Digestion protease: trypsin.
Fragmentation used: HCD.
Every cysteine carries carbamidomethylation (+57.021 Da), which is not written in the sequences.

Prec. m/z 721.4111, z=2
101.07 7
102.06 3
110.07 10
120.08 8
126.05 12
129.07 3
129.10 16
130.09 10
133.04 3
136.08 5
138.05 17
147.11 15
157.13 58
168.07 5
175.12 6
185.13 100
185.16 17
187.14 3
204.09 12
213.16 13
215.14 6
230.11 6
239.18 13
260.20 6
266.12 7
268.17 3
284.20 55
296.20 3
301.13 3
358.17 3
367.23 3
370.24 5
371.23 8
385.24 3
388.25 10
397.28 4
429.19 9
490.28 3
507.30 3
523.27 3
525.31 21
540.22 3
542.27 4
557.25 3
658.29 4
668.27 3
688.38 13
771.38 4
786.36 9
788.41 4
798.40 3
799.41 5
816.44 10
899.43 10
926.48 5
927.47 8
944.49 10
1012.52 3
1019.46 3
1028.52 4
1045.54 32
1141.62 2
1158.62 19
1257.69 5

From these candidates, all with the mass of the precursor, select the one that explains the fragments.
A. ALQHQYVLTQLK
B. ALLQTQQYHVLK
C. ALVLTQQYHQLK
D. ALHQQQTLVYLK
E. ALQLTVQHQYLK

C - ALVLTQQYHQLK. The number of matched b and y ions is 5 for A, 5 for B, 14 for C, 4 for D and 6 for E.

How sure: 99%
Labelled peaks: Imm-Q (101.07), Imm-H (110.07), y1-H2O (129.10), y1-NH3 (130.09), Imm-Y (136.08), y1 (147.11), a2 (157.13), b2 (185.13), int LV-CO (185.16), int LT-CO (187.14), int LV (213.16), int LT (215.14), int TQ (230.11), y2 (260.20), int HQ (266.12), b3 (284.20), int YH (301.13), int TQQ (358.17), y3-H2O (370.24), y3-NH3 (371.23), y3 (388.25), b4 (397.28), int QYH (429.19), y4-H2O (507.30), y8^2+ (523.27), y4 (525.31), int YHQL (542.27), int QQYH (557.25), y5 (688.38), y6-NH3 (799.41), y6 (816.44), y7-NH3 (927.47), y7 (944.49), y8-NH3 (1028.52), y8 (1045.54), y9 (1158.62), y10 (1257.69)